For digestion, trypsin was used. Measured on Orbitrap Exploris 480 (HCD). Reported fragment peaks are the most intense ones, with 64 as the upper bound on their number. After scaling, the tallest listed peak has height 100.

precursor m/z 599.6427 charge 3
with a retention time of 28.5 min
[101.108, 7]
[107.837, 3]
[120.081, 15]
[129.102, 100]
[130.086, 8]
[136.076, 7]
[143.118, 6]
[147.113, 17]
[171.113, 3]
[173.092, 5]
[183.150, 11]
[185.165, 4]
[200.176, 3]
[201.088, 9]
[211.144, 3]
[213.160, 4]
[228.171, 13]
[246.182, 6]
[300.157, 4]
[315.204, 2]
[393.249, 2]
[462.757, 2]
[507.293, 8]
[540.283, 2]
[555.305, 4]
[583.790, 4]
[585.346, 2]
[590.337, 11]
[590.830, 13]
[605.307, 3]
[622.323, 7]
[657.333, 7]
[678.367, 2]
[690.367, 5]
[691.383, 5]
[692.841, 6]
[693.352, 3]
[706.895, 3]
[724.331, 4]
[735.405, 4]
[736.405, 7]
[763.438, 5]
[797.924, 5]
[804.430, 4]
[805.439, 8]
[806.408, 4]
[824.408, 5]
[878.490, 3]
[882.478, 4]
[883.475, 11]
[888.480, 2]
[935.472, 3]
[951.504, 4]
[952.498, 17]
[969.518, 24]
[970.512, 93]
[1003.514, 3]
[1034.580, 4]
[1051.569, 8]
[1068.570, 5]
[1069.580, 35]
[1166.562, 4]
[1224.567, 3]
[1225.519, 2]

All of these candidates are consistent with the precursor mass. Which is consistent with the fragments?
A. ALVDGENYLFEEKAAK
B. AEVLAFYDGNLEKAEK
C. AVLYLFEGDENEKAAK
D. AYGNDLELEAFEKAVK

B - AEVLAFYDGNLEKAEK. b and y ions matched: 1 for A, 9 for B, 2 for C and 3 for D.

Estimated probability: 99%
Fragment matches:
| m/z | ion |
|---|---|
| 101.11 | imm(K) |
| 120.08 | imm(F) |
| 129.10 | y1-H2O |
| 130.09 | y1-NH3 |
| 136.08 | imm(Y) |
| 147.11 | y1 |
| 173.09 | a2 |
| 201.09 | b2 |
| 300.16 | b3 |
| 583.79 | y10++ |
| 657.33 | y11++ |
| 692.84 | y12++ |
| 888.48 | y8 |
| 1003.51 | y9 |
| 1166.56 | y10 |
Another precursor seems to contribute: KVSFIDNFVK, 2+, precursor 598.84. Ions: b2 228.17, y2 246.18, b3 315.20, y3 393.25, y4 507.29, y5 622.32, y6 735.41, b7 804.43, y7 882.48, y9 1068.57